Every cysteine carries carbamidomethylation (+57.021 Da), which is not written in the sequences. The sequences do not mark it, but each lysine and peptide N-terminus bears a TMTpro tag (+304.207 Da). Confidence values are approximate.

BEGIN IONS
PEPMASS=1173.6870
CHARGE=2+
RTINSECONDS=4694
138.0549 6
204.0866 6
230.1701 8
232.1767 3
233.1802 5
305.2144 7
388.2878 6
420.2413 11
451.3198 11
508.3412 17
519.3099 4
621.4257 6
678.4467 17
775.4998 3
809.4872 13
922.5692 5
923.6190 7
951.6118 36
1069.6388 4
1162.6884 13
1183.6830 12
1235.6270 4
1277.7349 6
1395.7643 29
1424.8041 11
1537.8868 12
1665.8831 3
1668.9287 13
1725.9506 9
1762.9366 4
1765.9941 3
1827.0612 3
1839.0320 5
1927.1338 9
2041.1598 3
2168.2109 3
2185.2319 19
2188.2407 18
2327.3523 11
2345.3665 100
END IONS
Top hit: DVKPDNFLMGLGK - very high
Mods: only the fixed ones; Theoretical neutral mass: 2345.3599 Da; Share of listed intensity explained: 52%; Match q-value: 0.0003; Neutral mass: 2345.359 Da; Order taken from the database: P4-D5
Peak labels: 305.2144 -> tag ion, 420.2413 -> b1, 451.3198 -> y1, 508.3412 -> y2, 519.3099 -> b2, 621.4257 -> y3, 678.4467 -> y4, 809.4872 -> y5, 922.5692 -> y6, 923.6190 -> a3, 951.6118 -> b3, 1069.6388 -> y7, 1183.6830 -> y8, 1277.7349 -> b6, 1395.7643 -> y10, 1424.8041 -> b7, 1537.8868 -> b8, 1668.9287 -> b9, 1725.9506 -> b10, 1839.0320 -> b11, 1927.1338 -> y12

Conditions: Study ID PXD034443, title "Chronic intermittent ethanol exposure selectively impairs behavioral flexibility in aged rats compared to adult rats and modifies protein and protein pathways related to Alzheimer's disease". The specimen is from Rattus norvegicus. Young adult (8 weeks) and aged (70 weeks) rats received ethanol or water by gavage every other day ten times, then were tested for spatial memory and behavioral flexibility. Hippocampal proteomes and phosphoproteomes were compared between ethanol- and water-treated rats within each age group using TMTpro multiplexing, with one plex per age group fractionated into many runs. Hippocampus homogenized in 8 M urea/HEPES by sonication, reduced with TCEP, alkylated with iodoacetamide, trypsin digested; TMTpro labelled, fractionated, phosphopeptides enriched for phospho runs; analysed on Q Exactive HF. Conditions of this sample: material: hippocampus; time: aged (70 weeks old at start); tmt mix: ethanol gavage and water gavage rats; fraction: 13. The digesting enzyme was trypsin. The mass spectrometer used for acquisition was Q Exactive HF.